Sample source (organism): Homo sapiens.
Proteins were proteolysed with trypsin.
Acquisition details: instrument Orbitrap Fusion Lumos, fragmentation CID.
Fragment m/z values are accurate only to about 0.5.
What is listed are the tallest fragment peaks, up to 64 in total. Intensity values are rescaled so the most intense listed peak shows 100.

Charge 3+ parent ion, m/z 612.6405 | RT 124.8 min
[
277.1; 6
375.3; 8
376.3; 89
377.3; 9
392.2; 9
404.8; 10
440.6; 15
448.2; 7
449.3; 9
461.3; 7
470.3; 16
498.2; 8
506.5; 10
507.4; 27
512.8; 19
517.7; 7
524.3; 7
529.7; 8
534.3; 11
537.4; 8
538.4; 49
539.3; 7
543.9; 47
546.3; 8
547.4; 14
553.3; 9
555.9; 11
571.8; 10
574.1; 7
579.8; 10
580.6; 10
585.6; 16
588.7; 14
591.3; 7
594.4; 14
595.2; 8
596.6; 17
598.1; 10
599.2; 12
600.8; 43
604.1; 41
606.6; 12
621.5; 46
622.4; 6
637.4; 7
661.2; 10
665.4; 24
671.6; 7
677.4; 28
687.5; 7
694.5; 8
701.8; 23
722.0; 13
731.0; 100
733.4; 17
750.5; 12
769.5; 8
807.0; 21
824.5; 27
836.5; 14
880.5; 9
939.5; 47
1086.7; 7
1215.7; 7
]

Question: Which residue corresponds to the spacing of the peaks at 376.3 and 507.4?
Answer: Subtraction gives 131.1, which matches the residue mass of methionine (M) (131.0).

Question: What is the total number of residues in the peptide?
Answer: It contains 12 residues.

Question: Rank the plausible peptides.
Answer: (+229.16)-M(+15.99)AGTAFDFENMK(+229.16)
Confidence: almost certain, 99%

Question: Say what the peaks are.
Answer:
y(1) 376.3
b(2) 448.2
y(5) 2+ 449.3
b(7)-H2O 2+ 461.3
b(7) 2+ 470.3
y(2) 507.4
b(8) 2+ 543.9
y(7) 2+ 580.6
y(3) 621.5
y(3) M+1 622.4
b(10) 2+ 665.4
b(5) 677.4
y(4)-NH3 733.4
y(4) 750.5
b(6) 824.5
y(5)-NH3 880.5
b(7) 939.5
b(8) 1086.7
b(9) 1215.7

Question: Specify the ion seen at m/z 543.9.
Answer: The peak at m/z 543.9 belongs to b(8) 2+, i.e. the first 8 residues (MAGTAFDF), charge 2+.

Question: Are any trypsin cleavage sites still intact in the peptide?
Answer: The peptide contains none.